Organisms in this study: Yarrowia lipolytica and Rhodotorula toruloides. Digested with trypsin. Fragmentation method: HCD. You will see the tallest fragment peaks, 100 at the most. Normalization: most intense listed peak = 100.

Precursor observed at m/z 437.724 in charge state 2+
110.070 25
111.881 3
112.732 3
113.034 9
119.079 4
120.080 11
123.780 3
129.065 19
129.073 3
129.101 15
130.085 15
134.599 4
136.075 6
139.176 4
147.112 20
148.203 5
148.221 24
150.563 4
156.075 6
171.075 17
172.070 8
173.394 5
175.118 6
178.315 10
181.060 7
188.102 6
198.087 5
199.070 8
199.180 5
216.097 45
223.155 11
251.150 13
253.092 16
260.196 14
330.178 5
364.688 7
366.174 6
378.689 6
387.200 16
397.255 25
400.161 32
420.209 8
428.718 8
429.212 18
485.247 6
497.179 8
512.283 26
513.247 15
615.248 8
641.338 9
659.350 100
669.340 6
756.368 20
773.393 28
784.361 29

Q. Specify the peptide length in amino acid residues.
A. 7 residues long.

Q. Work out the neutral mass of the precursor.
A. 873.433 Da, obtained as 2 × (m/z − 1.00728).

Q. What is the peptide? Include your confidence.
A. TNFDHIK
Posterior probability: 99%

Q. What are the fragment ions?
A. 110.070 (imm. H), 120.080 (imm. F), 129.101 (y1-H2O), 130.085 (y1-NH3), 147.112 (y1), 188.102 (a2), 198.087 (b2-H2O), 199.070 (b2-NH3), 216.097 (b2), 223.155 (internal-HI-CO), 251.150 (internal-HI), 253.092 (internal-DH), 260.196 (y2), 330.178 (y5 2+), 366.174 (internal-DHI), 378.689 (y6-NH3 2+), 387.200 (y6 2+), 397.255 (y3), 400.161 (internal-FDH), 428.718 (parent-H2O 2+), 429.212 (parent-NH3 2+), 512.283 (y4), 513.247 (internal-FDHI), 615.248 (b5), 641.338 (y5-H2O), 659.350 (y5), 756.368 (y6-NH3), 773.393 (y6)

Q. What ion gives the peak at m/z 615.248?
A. The peak at m/z 615.248 comes from b5, that is, the first 5 residues (TNFDH), charge 1+.

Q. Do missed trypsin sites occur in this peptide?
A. No missed sites.

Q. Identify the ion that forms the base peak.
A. m/z 659.350 represents y5, namely the last 5 residues (FDHIK), charge 1+.

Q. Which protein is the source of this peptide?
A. RHTO0S13e03620g1_1 (RHTO0S_13e03620g, A0A061BC45, Rhodotorula toruloides), residues 407 to 413; it is shared, with other genes numbering 2.